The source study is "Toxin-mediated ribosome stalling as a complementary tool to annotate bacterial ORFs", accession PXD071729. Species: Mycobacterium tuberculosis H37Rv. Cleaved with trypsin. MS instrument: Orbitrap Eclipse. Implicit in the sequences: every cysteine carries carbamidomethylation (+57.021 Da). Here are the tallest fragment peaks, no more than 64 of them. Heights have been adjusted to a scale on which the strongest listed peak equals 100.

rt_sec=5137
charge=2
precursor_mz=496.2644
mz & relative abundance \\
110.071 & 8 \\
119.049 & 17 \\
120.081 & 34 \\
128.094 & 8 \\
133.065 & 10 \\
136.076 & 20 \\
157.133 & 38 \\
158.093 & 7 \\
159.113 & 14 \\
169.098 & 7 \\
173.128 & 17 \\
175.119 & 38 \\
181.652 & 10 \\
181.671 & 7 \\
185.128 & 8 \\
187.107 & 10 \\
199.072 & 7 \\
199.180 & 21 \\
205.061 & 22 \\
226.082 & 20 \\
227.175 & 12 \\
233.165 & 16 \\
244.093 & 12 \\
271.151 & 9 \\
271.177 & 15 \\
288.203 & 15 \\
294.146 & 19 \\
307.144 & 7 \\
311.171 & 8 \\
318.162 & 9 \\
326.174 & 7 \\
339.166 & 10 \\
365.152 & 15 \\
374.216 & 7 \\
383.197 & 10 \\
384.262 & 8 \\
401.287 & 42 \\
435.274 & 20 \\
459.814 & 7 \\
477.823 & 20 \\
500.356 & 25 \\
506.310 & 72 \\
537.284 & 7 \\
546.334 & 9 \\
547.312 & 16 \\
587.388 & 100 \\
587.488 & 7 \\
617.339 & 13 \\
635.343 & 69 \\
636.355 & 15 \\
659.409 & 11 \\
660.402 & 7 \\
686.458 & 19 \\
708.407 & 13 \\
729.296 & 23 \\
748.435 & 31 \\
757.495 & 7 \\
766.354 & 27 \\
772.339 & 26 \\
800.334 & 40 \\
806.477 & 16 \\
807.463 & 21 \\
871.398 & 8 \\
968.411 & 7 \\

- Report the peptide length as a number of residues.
  Length: 8 residues.

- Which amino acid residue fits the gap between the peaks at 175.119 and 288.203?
  The distance between the peaks is 113.084, which fits the residue mass of leucine or isoleucine (L/I), 113.084.

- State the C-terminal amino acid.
  R, arginine.

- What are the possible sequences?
  ENLEAFLR
Confidence: 99%

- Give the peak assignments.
  175.119 → y1+
288.203 → y2+
435.274 → y3+
506.310 → y4+
748.435 → y6+
244.093 → b2+
158.093 → y1-NH3+
271.177 → y2-NH3+
617.339 → y5-H2O+
226.082 → b2-H2O+
339.166 → b3-H2O+
120.081 → imm. F